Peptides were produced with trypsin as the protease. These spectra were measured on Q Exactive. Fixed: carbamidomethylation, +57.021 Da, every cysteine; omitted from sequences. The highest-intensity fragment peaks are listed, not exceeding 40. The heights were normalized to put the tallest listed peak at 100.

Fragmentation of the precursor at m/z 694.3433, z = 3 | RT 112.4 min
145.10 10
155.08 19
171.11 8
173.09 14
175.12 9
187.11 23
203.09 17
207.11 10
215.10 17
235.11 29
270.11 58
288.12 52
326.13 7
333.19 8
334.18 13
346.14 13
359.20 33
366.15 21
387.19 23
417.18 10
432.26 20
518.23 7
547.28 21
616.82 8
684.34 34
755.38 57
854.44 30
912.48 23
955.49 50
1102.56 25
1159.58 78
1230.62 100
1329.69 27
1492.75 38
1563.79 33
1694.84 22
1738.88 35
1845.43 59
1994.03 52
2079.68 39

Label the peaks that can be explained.
175.12 y1 +R; 333.19 y3 +SA; 432.26 y4 +V; 547.28 y5 +D; 684.34 y6 +H; 755.38 y7 +A; 854.44 y8 +V; 955.49 y9 +T; 1102.56 y10 +F; 1159.58 y11 +G; 1230.62 y12 +A; 1329.69 y13 +V; 1492.75 y14 +Y; 1563.79 y15 +A; 1694.84 y16 +M; 173.09 b2 +AT; 288.12 b3 +D; 387.19 b4 +V; 518.23 b5 +M; 155.08 b2-H2O; 270.11 b3-H2O; 145.10 a2; 359.20 a4; 171.11 internal VA; 187.11 internal VS; 203.09 internal MA; 207.11 internal AY-CO; 215.10 internal DV; 235.11 internal AY; 334.18 internal AYV; 346.14 internal DVM; 366.15 internal MAY; 417.18 internal DVMA

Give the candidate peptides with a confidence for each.
  ATDVMAYVAGFTVAHDVSAR	0.99

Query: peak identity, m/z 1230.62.
At m/z 1230.62: y12, corresponding to the last 12 residues (AGFTVAHDVSAR), charge 1+.